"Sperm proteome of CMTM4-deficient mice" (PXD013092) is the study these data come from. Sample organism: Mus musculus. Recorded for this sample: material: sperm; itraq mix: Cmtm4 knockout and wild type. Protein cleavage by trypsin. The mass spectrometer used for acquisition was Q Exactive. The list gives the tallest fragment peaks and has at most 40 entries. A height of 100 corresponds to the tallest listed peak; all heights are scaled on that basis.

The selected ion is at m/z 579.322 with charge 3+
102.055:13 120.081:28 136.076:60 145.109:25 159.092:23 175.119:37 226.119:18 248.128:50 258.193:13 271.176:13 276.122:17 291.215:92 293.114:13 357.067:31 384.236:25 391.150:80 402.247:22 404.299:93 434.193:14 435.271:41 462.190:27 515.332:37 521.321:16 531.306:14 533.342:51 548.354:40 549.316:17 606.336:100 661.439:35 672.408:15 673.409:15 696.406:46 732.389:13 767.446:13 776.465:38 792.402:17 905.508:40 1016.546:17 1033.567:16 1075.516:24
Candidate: [+144.1021]-IGSFGPQEDLLFLR
Reliability: 99%
PTMs: an iTRAQ 4-plex tag on the N-terminus; Formula: C78[13C]3H126N19[15N]O22; Matched intensity: 46%; Bonds covered: 11 of 13; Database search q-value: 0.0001; Measured neutral mass: 1734.944 Da; Stretches of unproven order: G2-S3, F12-L13
Fragment annotation: {"175.119": "y1", "435.271": "y3", "548.354": "y4", "661.439": "y5", "776.465": "y6", "905.508": "y7", "1033.567": "y8", "258.193": "b1", "402.247": "b3", "549.316": "b4", "606.336": "b5", "1075.516": "b9", "271.176": "y2-NH3", "1016.546": "y8-NH3", "384.236": "b3-H2O", "531.306": "b4-H2O", "521.321": "a4", "226.119": "PQ internal", "102.055": "immonium E", "120.081": "immonium F", "145.109": "intact tag"}